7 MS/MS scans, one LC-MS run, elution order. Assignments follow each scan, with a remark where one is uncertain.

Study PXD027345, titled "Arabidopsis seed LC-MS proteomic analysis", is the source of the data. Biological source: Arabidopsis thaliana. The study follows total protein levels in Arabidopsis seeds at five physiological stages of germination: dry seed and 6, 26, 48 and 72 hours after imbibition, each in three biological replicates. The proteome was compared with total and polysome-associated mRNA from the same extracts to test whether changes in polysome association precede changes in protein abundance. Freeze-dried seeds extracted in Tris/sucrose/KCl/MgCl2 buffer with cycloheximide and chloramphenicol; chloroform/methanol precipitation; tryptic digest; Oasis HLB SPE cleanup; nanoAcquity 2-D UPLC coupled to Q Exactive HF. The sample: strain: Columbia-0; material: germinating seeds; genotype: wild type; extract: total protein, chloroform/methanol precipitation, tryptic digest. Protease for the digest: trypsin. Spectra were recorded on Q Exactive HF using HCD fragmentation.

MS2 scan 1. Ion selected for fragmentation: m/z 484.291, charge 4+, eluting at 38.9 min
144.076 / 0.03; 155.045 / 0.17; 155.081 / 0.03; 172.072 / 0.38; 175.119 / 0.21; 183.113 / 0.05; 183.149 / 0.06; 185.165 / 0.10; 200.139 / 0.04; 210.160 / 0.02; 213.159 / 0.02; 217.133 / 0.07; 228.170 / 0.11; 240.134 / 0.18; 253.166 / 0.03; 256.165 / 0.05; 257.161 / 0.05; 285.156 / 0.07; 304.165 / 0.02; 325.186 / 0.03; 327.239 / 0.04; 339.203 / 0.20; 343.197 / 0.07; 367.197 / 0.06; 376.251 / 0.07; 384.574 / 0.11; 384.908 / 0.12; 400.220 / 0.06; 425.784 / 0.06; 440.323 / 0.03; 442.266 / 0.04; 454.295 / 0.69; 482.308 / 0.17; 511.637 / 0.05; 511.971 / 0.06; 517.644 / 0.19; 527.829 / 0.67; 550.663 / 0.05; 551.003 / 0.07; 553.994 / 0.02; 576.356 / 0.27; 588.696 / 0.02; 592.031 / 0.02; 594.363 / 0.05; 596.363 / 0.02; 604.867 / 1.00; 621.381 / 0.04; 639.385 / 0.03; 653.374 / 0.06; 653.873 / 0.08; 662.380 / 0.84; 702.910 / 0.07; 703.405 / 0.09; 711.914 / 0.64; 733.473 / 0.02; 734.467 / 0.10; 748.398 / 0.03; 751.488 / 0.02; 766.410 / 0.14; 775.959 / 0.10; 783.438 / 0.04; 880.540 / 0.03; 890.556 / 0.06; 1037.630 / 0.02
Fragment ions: y(1) = 175.119 | y(4) = 482.308 | y(6) = 751.488 | y(6)++ = 376.251 | y(7)++ = 425.784 | y(8)++ = 454.295 | y(9)++ = 527.829 | y(10)++ = 576.356 | y(10)+++ = 384.574 | y(11)++ = 604.867 | y(12)++ = 662.380 | y(13)++ = 711.914 | y(14)++ = 775.959 | y(14)+++ = 517.644 | y(15)+++ = 550.663 | b(2) = 172.072 | b(3) = 285.156 | b(8) = 783.438 | y(5)-NH3 = 621.381 | y(6)-NH3 = 734.467 | y(8)-NH3 = 890.556 | y(9)-NH3 = 1037.630 | y(13)-NH3++ = 703.405 | b(2)-NH3 = 155.045 | b(4)-NH3 = 367.197 | b(6)-NH3 = 594.363 | b(8)-NH3 = 766.410 | a(2) = 144.076 | a(3) = 257.161 | internal GP = 155.081 | internal IV-CO = 185.165 | internal IV = 213.159 | internal VK = 228.170 | internal FGV = 304.165 | internal VKV = 327.239 | internal KVN[Deamidated] = 343.197 | internal KVN[Deamidated]G = 400.220 | internal IVKV = 440.323 | internal VKVN[Deamidated] = 442.266 | y(10)+++ M+1 = 384.908 | y(15)+++ M+1 = 551.003
Leading candidate: GNIVKVN[Deamidated]GPFGVIRPPLR
Certainty: secure
Molecular formula: C89H148N26O22; Cleavages seen: 13 of 17; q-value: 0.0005; Precursor neutral mass: 1933.135 Da; Residues whose order the peaks leave open: G1-N2, I13-R14, P15-L17

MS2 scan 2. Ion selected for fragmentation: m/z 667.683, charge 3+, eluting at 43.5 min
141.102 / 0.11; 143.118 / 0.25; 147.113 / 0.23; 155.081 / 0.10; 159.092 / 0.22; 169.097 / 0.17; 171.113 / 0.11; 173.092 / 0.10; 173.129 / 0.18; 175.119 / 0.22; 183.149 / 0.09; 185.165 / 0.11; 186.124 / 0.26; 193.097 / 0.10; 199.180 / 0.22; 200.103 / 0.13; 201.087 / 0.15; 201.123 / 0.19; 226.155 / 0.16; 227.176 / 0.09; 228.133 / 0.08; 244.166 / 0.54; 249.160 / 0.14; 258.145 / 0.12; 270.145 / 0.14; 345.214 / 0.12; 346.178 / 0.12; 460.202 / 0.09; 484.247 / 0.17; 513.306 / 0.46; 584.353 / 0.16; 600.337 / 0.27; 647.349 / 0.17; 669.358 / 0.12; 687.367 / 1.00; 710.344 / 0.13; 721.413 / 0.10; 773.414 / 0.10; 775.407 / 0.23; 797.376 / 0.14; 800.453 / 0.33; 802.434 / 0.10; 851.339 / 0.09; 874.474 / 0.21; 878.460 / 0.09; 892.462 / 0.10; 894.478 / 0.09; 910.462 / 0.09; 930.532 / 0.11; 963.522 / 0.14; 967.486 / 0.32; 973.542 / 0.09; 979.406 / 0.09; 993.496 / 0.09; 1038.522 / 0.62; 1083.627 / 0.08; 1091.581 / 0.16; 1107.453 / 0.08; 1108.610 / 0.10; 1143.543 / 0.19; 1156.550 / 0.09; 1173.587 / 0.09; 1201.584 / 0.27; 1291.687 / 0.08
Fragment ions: y(1) = 147.113 | y(2) = 244.166 | y(3) = 345.214 | y(5) = 513.306 | y(6) = 600.337 | y(7) = 687.367 | y(8) = 800.453 | y(9) = 963.522 | y(11) = 1091.581 | y(13) = 1291.687 | y(17)++ = 878.460 | b(4) = 460.202 | b(6) = 710.344 | b(7) = 797.376 | b(8) = 910.462 | b(9) = 967.486 | b(9)++ = 484.247 | b(10) = 1038.522 | b(11) = 1201.584 | y(2)-H2O = 226.155 | y(7)-H2O = 669.358 | b(8)-H2O = 892.462 | a(11) = 1173.587 | internal PA-CO = 141.102 | internal LG-CO = 143.118 | internal AT-H2O = 155.081 | internal PA = 169.097 | internal LG = 171.113 | internal AT = 173.092 | internal SL-CO = 173.129 | internal SL = 201.123 | internal SLG = 258.145 | internal PAT = 270.145
Leading candidate: [Carbamidomethyl]-STDVLHSLGAYISSPATPK
Certainty: favoured
Precursor neutral mass: 2000.027 Da

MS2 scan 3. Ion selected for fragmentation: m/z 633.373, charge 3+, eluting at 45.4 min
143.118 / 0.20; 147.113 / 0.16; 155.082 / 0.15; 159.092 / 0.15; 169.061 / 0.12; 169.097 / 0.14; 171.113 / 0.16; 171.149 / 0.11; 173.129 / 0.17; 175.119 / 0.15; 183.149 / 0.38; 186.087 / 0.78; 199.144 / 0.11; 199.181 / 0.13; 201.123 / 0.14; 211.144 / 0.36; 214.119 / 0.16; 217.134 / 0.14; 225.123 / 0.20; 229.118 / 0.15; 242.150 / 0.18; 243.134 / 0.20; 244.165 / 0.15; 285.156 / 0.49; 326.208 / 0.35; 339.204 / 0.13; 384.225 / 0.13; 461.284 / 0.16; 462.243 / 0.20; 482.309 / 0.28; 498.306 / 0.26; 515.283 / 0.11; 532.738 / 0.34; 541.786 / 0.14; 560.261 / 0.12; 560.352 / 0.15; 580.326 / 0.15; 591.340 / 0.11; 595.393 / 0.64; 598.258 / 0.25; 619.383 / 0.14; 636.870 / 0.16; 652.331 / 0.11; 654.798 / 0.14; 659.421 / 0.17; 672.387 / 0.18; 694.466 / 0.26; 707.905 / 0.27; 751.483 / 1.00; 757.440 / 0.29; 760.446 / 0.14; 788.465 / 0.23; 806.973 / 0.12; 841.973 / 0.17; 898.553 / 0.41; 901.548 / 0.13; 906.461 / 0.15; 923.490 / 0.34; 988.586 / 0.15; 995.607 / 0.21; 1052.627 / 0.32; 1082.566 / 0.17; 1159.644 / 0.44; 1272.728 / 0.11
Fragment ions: y(1) = 147.113 | y(4) = 461.284 | y(5) = 560.352 | y(6) = 659.421 | y(7) = 788.465 | y(8) = 901.548 | y(9) = 988.586 | y(11) = 1159.644 | y(11)++ = 580.326 | y(12) = 1272.728 | y(12)++ = 636.870 | y(13)++ = 672.387 | y(14)++ = 707.905 | y(15)++ = 757.440 | y(16)++ = 806.973 | b(2) = 186.087 | b(3) = 285.156 | b(4) = 384.225 | b(2)-NH3 = 169.061 | internal VAA = 242.150
Leading candidate: ANVVVAALGNSLEVVASRK as its M+1 isotope
Certainty: secure
Molecular formula: C82H145N25O26; Cleavages seen: 14 of 18; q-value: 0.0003; Precursor neutral mass: 1897.097 Da (M+1 peak); Residues whose order the peaks leave open: A1-N2, G9-N10, A16-R18

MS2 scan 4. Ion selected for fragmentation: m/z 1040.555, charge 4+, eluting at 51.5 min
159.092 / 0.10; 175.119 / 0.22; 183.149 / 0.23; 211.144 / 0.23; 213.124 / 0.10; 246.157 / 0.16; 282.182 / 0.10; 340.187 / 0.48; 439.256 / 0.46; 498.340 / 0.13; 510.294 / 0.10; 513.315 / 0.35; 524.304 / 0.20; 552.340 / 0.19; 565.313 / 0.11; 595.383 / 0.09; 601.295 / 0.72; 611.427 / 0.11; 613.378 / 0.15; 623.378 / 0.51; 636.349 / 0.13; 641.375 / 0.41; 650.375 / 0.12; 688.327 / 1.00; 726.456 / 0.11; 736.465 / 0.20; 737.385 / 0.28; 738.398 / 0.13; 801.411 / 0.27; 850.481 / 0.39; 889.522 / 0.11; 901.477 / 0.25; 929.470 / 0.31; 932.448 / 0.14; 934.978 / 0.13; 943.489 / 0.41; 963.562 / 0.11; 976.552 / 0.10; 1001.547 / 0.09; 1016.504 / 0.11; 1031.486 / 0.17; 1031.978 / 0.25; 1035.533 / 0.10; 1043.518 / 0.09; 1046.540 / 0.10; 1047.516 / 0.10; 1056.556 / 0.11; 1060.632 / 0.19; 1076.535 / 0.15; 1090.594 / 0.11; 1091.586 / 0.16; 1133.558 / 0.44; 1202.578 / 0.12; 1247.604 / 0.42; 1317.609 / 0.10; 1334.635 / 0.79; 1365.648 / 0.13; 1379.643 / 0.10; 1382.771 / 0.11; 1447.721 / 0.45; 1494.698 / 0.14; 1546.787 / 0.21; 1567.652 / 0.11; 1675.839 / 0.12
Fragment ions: y(1) = 175.119 | y(2) = 246.157 | y(9) = 1076.535 | y(10) = 1133.558 | y(13) = 1447.721 | y(14) = 1546.787 | b(5) = 552.340 | b(6) = 623.378 | b(7) = 736.465 | b(9)-H2O = 889.522
Leading candidate: [Carbamyl]-KPIIGAINGFAITAGFELALAC[Carbamidomethyl]DILVASRGAKFMDTHAR
Certainty: outside chance
Precursor neutral mass: 4158.191 Da

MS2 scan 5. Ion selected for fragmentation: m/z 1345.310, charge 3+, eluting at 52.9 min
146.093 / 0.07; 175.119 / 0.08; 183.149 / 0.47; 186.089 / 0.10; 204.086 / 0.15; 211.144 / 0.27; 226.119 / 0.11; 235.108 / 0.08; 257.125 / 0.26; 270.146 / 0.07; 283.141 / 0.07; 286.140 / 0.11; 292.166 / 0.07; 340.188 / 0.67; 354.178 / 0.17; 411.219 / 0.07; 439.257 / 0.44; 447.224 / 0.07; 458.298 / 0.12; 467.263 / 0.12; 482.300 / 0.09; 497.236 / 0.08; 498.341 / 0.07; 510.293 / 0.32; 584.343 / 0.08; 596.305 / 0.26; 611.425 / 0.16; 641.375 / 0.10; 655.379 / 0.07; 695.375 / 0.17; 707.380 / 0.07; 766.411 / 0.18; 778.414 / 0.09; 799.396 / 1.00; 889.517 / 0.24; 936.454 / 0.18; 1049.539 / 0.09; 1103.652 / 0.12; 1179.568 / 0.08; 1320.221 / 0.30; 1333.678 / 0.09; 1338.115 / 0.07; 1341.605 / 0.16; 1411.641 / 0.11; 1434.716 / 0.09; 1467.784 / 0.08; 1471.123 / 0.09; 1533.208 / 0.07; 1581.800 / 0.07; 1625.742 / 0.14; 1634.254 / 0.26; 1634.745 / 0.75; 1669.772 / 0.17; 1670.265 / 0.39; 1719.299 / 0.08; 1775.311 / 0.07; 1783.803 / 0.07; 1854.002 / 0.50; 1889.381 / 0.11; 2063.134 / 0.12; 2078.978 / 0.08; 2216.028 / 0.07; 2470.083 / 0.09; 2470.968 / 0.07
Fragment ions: y(9) = 799.396 | y(10) = 936.454 | y(11) = 1049.539 | y(14) = 1333.678 | y(16) = 1581.800 | y(20) = 2078.978 | y(21) = 2216.028 | y(25)++ = 1338.115 | y(26)++ = 1411.641 | y(30)++ = 1634.745 | y(31)++ = 1670.265 | y(35)++ = 1889.381 | b(3) = 257.125 | b(4) = 354.178 | b(5) = 467.263 | b(6) = 596.305 | b(7) = 695.375 | b(8) = 766.411 | y(2)-H2O = 186.089 | y(3)-NH3 = 286.140 | y(30)-H2O++ = 1625.742 | y(33)-H2O++ = 1775.311 | internal PI-CO = 183.149 | internal PI = 211.144 | internal QP = 226.119 | internal GQP = 283.141 | internal PIE = 340.188 | internal PIEV = 439.257 | internal PSYV = 447.224 | internal PN[Deamidated]GGAV = 497.236 | internal PIEVA = 510.293 | internal PSYVFL = 707.380
Leading candidate: AGQPIEVAPSYVFLAC[Carbamidomethyl]N[Deamidated]HC[Carbamidomethyl]SSYFTGQVLHPN[Deamidated]GGAVVNA
Certainty: uncertain
Alternatives: AGQPIEVAPSYVFLAC[Carbamidomethyl]NHC[Carbamidomethyl]SSYFTGQVLHPN[Deamidated]GGAVVNA as its M+1 isotope - outside chance
Precursor neutral mass: 4032.908 Da

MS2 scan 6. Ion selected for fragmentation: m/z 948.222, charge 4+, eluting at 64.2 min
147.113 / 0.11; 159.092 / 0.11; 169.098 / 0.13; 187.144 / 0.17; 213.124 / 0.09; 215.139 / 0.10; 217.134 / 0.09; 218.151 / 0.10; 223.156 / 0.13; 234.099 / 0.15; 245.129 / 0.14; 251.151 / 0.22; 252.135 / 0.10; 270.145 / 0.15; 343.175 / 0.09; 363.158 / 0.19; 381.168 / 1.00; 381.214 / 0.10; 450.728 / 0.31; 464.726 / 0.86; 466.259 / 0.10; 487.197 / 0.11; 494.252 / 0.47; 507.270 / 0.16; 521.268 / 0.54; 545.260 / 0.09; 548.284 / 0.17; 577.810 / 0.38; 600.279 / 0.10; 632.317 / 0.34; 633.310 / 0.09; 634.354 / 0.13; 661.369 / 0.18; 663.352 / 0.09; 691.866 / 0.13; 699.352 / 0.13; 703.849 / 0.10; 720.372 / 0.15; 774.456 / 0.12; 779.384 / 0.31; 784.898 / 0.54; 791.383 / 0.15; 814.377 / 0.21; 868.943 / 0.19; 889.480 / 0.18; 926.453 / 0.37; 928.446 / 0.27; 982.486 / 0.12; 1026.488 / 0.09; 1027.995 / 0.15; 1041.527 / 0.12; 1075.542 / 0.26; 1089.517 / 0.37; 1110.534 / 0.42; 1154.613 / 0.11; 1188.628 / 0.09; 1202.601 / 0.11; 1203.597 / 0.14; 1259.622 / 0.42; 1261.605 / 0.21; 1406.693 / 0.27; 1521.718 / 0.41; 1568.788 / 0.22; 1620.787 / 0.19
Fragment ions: y(1) = 147.113 | y(2) = 218.151 | y(3) = 381.214 | y(5) = 632.317 | y(6) = 779.384 | y(7) = 926.453 | y(8) = 1089.517 | y(8)++ = 545.260 | y(9) = 1202.601 | y(10) = 1259.622 | y(11) = 1406.693 | y(11)++ = 703.849 | y(12) = 1521.718 | y(13) = 1620.787 | y(17)++ = 1026.488 | y(19)++ = 1110.534 | b(3) = 381.168 | b(4) = 494.252 | b(7) = 791.383 | b(8) = 928.446 | b(8)++ = 464.726 | b(9) = 1041.527 | b(9)++ = 521.268 | b(10) = 1154.613 | b(10)++ = 577.810 | b(11)++ = 634.354 | b(12)++ = 691.866 | b(13)++ = 720.372 | b(14) = 1568.788 | b(14)++ = 784.898 | b(16)++ = 868.943 | b(19)++ = 1027.995 | b(3)-H2O = 363.158 | a(4) = 466.259 | internal PA = 169.098 | internal HL-CO = 223.156 | internal HL = 251.151 | internal PAT-H2O = 252.135 | internal PAT = 270.145 | internal PATGC[Carbamidomethyl] = 487.197 | internal PEAHI = 548.284 | internal PATGC[Carbamidomethyl]L = 600.279 | internal PEAHIL = 661.369 | immonium W = 159.092 | y(9) M+1 = 1203.597
Leading candidate: GWHLPEAHILIDGEPATGC[Carbamidomethyl]LVDFGLYFFHNYAK as its M+2 isotope
Certainty: secure
Molecular formula: C179H251N43O47S; Cleavages seen: 24 of 32; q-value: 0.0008; Precursor neutral mass: 3788.859 Da (M+2 peak); Residues whose order the peaks leave open: G1-H3, P5-A7, P15-A16, T17-C19, H29-N30

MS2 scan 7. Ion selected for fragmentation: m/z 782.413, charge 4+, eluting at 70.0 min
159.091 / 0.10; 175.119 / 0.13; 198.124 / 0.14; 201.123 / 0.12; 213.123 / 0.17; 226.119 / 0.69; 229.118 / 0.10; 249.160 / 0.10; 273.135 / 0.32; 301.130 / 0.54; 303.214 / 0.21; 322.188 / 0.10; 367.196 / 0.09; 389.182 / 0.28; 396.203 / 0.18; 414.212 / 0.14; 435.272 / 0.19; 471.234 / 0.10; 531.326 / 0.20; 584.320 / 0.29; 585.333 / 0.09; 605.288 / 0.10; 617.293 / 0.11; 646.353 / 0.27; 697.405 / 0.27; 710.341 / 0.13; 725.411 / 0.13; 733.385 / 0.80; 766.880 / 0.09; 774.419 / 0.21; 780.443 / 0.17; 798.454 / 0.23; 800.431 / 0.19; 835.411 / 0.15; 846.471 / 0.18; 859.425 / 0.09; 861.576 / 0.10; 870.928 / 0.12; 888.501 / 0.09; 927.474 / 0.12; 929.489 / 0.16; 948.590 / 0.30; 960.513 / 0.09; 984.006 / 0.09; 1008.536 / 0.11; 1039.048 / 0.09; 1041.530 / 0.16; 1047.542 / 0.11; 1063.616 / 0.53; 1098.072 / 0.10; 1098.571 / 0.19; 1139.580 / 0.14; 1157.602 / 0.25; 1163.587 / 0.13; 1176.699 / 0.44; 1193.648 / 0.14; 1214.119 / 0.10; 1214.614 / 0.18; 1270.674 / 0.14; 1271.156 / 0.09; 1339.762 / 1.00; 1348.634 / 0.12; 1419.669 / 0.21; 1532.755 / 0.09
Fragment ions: y(2) = 303.214 | y(4) = 531.326 | y(5) = 646.353 | y(6) = 733.385 | y(6)++ = 367.196 | y(7) = 846.471 | y(8) = 960.513 | y(9) = 1047.542 | y(12) = 1348.634 | y(13) = 1419.669 | y(13)++ = 710.341 | y(14) = 1532.755 | y(14)++ = 766.880 | y(15)++ = 835.411 | y(16)++ = 870.928 | y(17)++ = 927.474 | y(18)++ = 984.006 | y(19)++ = 1041.530 | y(20)++ = 1098.072 | y(21)++ = 1163.587 | y(22)++ = 1214.119 | b(2) = 301.130 | b(3) = 414.212 | b(4) = 471.234 | b(5) = 584.320 | b(6) = 697.405 | b(7) = 798.454 | b(8) = 929.489 | b(10) = 1157.602 | b(11) = 1270.674 | b(16)++ = 888.501 | b(19)++ = 1039.048 | b(21)++ = 1139.580 | b(3)-H2O = 396.203 | b(7)-H2O = 780.443 | a(2) = 273.135 | internal LS = 201.123 | internal LD = 229.118 | internal LAH = 322.188 | internal ILAH = 435.272 | y(20)++ M+1 = 1098.571 | y(22)++ M+1 = 1214.614
Leading candidate: HYIGILTMLDILAHIAGEDSNLSDLDRK as its M+3 isotope
Certainty: secure
Molecular formula: C137H223N37O44S; Cleavages seen: 22 of 27; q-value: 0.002; Precursor neutral mass: 3125.623 Da (M+3 peak); Residues whose order the peaks leave open: H1-Y2, G17-D19, L25-D26, R27-K28